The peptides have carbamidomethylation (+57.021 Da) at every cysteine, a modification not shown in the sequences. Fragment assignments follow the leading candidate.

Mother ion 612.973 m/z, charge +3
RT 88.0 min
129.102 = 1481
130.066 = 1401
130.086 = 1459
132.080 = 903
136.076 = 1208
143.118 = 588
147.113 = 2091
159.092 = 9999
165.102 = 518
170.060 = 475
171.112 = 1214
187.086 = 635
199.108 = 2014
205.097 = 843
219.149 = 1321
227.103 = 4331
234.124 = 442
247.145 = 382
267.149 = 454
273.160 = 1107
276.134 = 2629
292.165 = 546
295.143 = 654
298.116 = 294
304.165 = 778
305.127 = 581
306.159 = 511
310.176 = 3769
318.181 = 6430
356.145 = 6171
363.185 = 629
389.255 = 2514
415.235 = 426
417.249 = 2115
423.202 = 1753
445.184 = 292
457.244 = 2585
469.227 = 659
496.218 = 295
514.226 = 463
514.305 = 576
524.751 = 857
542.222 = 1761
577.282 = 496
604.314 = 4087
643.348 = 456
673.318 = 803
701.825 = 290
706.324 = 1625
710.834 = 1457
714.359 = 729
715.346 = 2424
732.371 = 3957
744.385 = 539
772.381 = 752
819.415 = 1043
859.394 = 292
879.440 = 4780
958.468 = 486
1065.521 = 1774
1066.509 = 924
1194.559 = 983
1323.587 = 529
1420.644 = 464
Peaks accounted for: {"y1+": 147.113, "y2+": 310.176, "y3+": 457.244, "y4+": 604.314, "y5+": 732.371, "y6+": 879.440, "y7+": 1065.521, "y8+": 1194.559, "y9+": 1323.587, "y10+": 1420.644, "y10++": 710.834, "b2+": 171.112, "b3+": 318.181, "b4+": 417.249, "b5+": 514.305, "b6+": 643.348, "b7+": 772.381, "b8+": 958.468, "y1-H2O+": 129.102, "y1-NH3+": 130.086, "y2-H2O+": 292.165, "y5-NH3+": 715.346, "y7-NH3++": 524.751, "y10-H2O++": 701.825, "a2+": 143.118, "a4+": 389.255, "PE-CO internal": 199.108, "GF internal": 205.097, "FV-CO internal": 219.149, "PE internal": 227.103, "FV internal": 247.145, "FF-CO internal": 267.149, "FQ internal": 276.134, "FF internal": 295.143, "GFV internal": 304.165, "PEE internal": 356.145, "FQF internal": 423.202, "PEEW internal": 542.222, "immonium Y": 136.076, "immonium W": 159.092}
Suggested sequence: LGFVPEEWFQFFYK (99%)
Modifications: none
Formula: C95H121N17O21
Calculated mass: 1835.8923 Da
Share of listed intensity explained: 84%
Bonds covered: 12 of 13
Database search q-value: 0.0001
Protein: ATP synthase subunit b (PSYICH_LOCUS5346, A0A9P0CQM4)
Precursor neutral mass: 1835.897 Da
Order taken from the database: L1-G2

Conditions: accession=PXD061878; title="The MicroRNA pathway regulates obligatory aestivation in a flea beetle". Sample organism: Psylliodes chrysocephalus. The sample: material: whole body, adult females (pool of 4). Enzyme used for proteolysis: trypsin. The measurements used Q Exactive as the mass spectrometer and HCD for fragmentation.